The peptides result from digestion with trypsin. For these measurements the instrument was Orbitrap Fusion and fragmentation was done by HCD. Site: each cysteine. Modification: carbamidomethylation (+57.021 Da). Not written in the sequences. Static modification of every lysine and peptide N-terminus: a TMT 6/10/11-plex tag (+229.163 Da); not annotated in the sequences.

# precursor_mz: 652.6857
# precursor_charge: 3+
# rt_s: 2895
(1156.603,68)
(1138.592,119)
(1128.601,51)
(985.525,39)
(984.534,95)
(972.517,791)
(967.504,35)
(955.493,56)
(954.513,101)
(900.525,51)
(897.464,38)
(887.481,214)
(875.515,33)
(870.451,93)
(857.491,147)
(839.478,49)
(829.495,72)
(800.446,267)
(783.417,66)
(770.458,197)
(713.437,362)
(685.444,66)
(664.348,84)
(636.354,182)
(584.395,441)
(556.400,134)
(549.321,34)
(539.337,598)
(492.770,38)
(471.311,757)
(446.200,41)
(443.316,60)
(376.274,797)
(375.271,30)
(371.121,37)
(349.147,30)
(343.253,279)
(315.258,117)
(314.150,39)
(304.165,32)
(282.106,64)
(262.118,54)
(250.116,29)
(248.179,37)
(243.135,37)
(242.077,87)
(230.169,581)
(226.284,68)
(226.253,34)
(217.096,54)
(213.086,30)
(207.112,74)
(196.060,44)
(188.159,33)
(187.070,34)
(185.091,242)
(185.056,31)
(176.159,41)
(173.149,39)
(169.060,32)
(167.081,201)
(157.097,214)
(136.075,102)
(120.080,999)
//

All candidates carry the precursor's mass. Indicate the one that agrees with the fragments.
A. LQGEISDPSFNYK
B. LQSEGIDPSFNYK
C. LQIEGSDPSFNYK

LQIEGSDPSFNYK, labeled C. The b and y ion matches total 12 for A, 11 for B and 14 for C.

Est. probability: 99%
Identified fragments:
376.274,y(1) +K
539.337,y(2) +Y
800.446,y(4) +FN
887.481,y(5) +S
984.534,y(6) +P
492.770,y(6)++
343.253,b(1) +L
471.311,b(2) +Q
584.395,b(3) +I
713.437,b(4) +E
770.458,b(5) +G
857.491,b(6) +S
972.517,b(7) +D
1156.603,b(9) +PS
636.354,y(3)-NH3
783.417,y(4)-NH3
870.451,y(5)-NH3
967.504,y(6)-NH3
839.478,b(6)-H2O
954.513,b(7)-H2O
955.493,b(7)-NH3
1138.592,b(9)-H2O
315.258,a(1)
443.316,a(2)
556.400,a(3)
685.444,a(4)
829.495,a(6)
1128.601,a(9)
157.097,PS-CO internal
167.081,PS-H2O internal
169.060,EG-H2O internal
185.091,PS internal
187.070,EG internal
213.086,DP internal
243.135,IE internal
262.118,FN internal
349.147,SFN internal
446.200,PSFN internal
120.080,immonium F
136.075,immonium Y
230.169,intact tag